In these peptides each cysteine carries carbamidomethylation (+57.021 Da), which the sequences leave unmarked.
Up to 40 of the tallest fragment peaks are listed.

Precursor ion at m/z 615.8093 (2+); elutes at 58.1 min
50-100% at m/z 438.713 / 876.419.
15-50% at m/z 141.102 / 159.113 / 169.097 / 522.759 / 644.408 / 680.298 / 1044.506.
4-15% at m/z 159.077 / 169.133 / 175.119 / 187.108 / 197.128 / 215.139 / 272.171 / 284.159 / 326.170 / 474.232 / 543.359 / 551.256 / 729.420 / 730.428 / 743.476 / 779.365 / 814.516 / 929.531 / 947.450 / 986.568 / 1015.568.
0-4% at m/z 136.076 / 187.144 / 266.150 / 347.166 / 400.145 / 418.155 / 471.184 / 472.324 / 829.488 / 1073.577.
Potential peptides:
1. SVPAPVEGFGDR (99%)
Monoisotopic mass: 1229.6041 Da | Intensity explained: 76% | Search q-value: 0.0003 | Source protein: Uncharacterized protein (AXG93_517s1380, A0A176VJN6)
Ion assignments: y1 at 175.119, y3 at 347.166, y5 at 551.256, y6 at 680.298, y7 at 779.365, y8 at 876.419, y8++ at 438.713, y9 at 947.450, y9++ at 474.232, y10 at 1044.506, y10++ at 522.759, b2 at 187.108, b3 at 284.159, b2-H2O at 169.097, b3-H2O at 266.150, a2 at 159.113, internal VP-CO at 169.133, internal VP at 197.128, internal PVE at 326.170

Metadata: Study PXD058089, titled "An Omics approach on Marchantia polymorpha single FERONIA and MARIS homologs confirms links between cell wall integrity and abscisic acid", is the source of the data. Taxonomy: Marchantia polymorpha. Experimental condition: run type: fraction series; material: thallus with rhizoids; pooled conditions: Tak-1, Tak-2, Mpfer-1, Mpmri-1; extract: strong cation exchange fractionation; fraction: SCX fraction 5. Proteolysis was carried out with trypsin. Acquisition: HCD on Q Exactive Plus.